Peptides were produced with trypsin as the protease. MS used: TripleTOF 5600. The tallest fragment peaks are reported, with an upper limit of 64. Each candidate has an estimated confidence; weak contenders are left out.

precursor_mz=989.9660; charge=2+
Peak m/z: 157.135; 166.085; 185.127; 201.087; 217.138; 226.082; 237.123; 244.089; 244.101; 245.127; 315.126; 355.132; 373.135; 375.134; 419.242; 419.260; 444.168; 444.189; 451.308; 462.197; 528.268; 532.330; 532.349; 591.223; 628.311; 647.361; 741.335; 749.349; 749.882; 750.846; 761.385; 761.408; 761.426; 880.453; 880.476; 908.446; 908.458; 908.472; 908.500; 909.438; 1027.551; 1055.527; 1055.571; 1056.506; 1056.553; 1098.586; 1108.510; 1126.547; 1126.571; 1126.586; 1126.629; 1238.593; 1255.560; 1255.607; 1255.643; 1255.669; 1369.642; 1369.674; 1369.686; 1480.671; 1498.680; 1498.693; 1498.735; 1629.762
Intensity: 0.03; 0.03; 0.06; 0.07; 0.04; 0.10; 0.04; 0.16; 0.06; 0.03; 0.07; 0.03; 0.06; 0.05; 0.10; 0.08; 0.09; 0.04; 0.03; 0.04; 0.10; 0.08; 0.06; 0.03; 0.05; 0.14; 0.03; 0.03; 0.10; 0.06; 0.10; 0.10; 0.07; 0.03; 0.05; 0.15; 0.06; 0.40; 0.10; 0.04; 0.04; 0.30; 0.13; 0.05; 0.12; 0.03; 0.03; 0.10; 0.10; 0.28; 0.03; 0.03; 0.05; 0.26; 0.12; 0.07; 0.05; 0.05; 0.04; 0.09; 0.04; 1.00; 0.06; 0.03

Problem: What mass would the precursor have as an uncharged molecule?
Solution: First m/z − 1.00728, then × 2: 1977.917 Da.

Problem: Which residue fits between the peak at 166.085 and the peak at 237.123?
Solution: gap=71.038; residue=alanine (A); residue mass=71.037

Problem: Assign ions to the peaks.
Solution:
m/z 166.085: y1
m/z 237.123: y2
m/z 419.260: b1
m/z 532.349: b2
m/z 647.361: b3
m/z 761.408: b4
m/z 908.472: b5
m/z 1055.527: b6
m/z 1126.586: b7
m/z 1255.643: b8
m/z 1369.674: b9
m/z 1498.693: b10
m/z 1629.762: b11
m/z 1238.593: b8-NH3
m/z 880.476: a5
m/z 1027.551: a6
m/z 1098.586: a7
m/z 157.135: int(LA-CO)
m/z 185.127: int(LA)
m/z 201.087: int(AE)
m/z 373.135: int(ENE)
m/z 375.134: int(NEM)
m/z 444.168: int(AENE)
m/z 462.197: int(FAEN)

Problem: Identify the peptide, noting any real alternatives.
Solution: (+304.21)-NIDNFFAENEMLAF
Probability: 99%

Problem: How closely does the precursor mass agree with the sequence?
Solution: With a calculated m/z of 989.9797, the error comes to -13.9 ppm.

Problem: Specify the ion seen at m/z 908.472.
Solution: The ion at m/z 908.472 is b5, corresponding to the first 5 residues (NIDNF), charge 1+.